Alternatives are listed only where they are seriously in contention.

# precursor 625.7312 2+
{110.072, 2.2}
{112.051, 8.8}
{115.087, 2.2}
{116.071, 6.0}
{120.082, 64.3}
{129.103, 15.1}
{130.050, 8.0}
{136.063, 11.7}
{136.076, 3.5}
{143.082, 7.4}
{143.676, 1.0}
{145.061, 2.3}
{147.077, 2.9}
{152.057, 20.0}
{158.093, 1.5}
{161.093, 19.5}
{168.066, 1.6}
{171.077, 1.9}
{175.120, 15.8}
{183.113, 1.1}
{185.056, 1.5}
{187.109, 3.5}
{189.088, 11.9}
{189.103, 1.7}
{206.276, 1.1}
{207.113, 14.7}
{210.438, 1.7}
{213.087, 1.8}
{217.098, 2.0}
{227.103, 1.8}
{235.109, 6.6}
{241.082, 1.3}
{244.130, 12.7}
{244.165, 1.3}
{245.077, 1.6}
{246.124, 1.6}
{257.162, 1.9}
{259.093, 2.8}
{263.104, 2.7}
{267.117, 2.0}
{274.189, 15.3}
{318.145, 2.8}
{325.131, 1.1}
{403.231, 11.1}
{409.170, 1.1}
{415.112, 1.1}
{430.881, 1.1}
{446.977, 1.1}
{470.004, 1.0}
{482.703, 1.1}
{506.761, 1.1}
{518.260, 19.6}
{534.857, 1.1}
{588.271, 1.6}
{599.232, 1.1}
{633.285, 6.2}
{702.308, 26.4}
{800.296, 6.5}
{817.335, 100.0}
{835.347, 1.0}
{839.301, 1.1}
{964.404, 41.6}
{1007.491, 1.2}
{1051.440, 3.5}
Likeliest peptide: TSFDS(ph)DDEVR (prob. 0.99)
Elemental formula: C47H72N13O25P
Theoretical neutral mass: 1249.4500 Da
Precursor error: -1.7 ppm
Backbone bonds with an ion: 6 of 9
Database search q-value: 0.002
Observed mass: 1249.448 Da
Labelled peaks: 120.082 is immonium F | 158.093 is y1-NH3 | 161.093 is a2 | 171.077 is b2-H2O | 175.120 is y1 | 189.088 is b2 | 207.113 is int SF-CO | 217.098 is int SF-H2O | 235.109 is int SF | 245.077 is int DE | 257.162 is y2-NH3 | 263.104 is int FD | 274.189 is y2 | 318.145 is b3-H2O | 403.231 is y3 | 409.170 is y7-H3PO4^2 | 482.703 is y8-H3PO4^2 | 518.260 is y4 | 633.285 is y5 | 702.308 is y6-H3PO4 | 817.335 is y7-H3PO4 | 964.404 is y8-H3PO4 | 1051.440 is y9-H3PO4

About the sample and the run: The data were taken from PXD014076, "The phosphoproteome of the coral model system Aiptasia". The biological material was derived from Exaiptasia diaphana. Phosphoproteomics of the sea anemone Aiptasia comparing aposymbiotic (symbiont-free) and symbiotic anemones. Digestion protease: trypsin. Where isotope peaks gave a fragment's charge, it was converted to its singly charged m/z.